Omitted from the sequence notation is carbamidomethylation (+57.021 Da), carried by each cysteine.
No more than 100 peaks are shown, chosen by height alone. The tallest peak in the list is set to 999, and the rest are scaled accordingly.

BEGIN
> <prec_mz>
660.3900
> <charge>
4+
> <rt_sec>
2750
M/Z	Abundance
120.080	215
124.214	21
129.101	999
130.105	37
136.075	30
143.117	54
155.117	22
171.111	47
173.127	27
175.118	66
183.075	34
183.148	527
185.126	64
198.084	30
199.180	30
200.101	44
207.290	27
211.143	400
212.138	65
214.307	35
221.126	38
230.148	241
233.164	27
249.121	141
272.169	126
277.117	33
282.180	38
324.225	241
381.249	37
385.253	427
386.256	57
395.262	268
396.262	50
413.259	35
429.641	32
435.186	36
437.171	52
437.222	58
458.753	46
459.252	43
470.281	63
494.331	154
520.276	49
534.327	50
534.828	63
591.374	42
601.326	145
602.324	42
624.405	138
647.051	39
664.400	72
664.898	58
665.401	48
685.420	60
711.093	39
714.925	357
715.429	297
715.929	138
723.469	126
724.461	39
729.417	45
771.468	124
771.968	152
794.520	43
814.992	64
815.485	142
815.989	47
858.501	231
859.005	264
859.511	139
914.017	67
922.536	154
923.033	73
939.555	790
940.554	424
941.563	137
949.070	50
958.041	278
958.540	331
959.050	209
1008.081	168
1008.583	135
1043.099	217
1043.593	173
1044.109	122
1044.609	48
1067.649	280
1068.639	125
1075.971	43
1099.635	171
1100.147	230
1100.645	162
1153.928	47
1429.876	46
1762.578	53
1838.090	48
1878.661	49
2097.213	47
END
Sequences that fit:
- TKPIIAVAQSSLTFIKPLKTDIPR isolated at M+1 - 90%
Intensity explained: 70%
Bonds covered: 18 of 23
Protein: Abnormal spindle-like microcephaly-associated protein (ASPM, Q8IZT6)
Residues: 656-679
Peaks accounted for:
175.118: y1
272.169: y2
385.253: y3
601.326: y5
729.417: y6
939.555: y8
470.281: y8 2+
1067.649: y9
534.327: y9 2+
664.400: y11 2+
714.925: y12 2+
771.468: y13 2+
814.992: y14 2+
858.501: y15 2+
922.536: y16 2+
958.041: y17 2+
1043.099: y19 2+
1099.635: y20 2+
230.148: b2
624.405: b6
723.469: b7
914.017: y16-NH3 2+
212.138: b2-H2O
143.117: AV-CO internal
171.111: AV internal
183.148: PI-CO internal
185.126: IA internal
200.101: AQ internal
211.143: PI internal
221.126: TF-CO internal
249.121: TF internal
324.225: PII internal
395.262: PIIA internal
494.331: PIIAV internal
120.080: immonium F
386.256: y3 13C
396.262: PIIA internal 13C
534.828: y9 2+ 13C
602.324: y5 13C
664.898: y11 2+ 13C
665.401: y11 2+ 13C2
715.429: y12 2+ 13C
715.929: y12 2+ 13C2
771.968: y13 2+ 13C
859.005: y15 2+ 13C
859.511: y15 2+ 13C2
923.033: y16 2+ 13C
940.554: y8 13C
941.563: y8 13C2
958.540: y17 2+ 13C
1043.593: y19 2+ 13C

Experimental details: Sample organism: Homo sapiens. The protease used was trypsin. Fragmented by HCD.